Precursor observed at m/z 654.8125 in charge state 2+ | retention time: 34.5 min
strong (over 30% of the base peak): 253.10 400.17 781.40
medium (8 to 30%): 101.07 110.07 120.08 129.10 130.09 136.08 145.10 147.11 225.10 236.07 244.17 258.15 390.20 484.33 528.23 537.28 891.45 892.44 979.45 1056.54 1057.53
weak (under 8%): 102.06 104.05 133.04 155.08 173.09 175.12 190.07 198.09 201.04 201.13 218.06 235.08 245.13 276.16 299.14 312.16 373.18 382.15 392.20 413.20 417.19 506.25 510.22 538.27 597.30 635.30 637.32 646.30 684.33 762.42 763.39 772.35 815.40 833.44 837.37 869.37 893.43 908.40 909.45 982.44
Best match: DHFQPFFNEK, probability 99%
Formula: C62H81N15O17
Monoisotopic mass: 1307.5935 Da
Precursor mass error: +13.0 ppm
Cleavages seen: 9 of 9
Source protein: Prothrombin (F2, P00735)
Location: 321-330
Neutral mass: 1307.610 Da
Peak annotations: 147.11: y1; 276.16: y2; 390.20: y3; 537.28: y4; 684.33: y5; 781.40: y6; 909.45: y7; 1056.54: y8; 597.30: y9^2+; 253.10: b2; 400.17: b3; 528.23: b4; 772.35: b6; 129.10: y1-H2O; 130.09: y1-NH3; 258.15: y2-H2O; 373.18: y3-NH3; 763.39: y6-H2O; 891.45: y7-H2O; 892.44: y7-NH3; 382.15: b3-H2O; 510.22: b4-H2O; 225.10: a2; 646.30: parent-NH3^2+; 245.13: internal-PF; 392.20: internal-PFF; 413.20: internal-HFQ; 506.25: internal-PFFN; 101.07: imm(Q); 102.06: imm(E); 110.07: imm(H); 120.08: imm(F)

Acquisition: The sample material stems from Homo sapiens. Experimental condition: strain: HK-2; material: cells; treatment: sodium oxalate. The proteins had been digested by trypsin. Acquired on Q Exactive with HCD.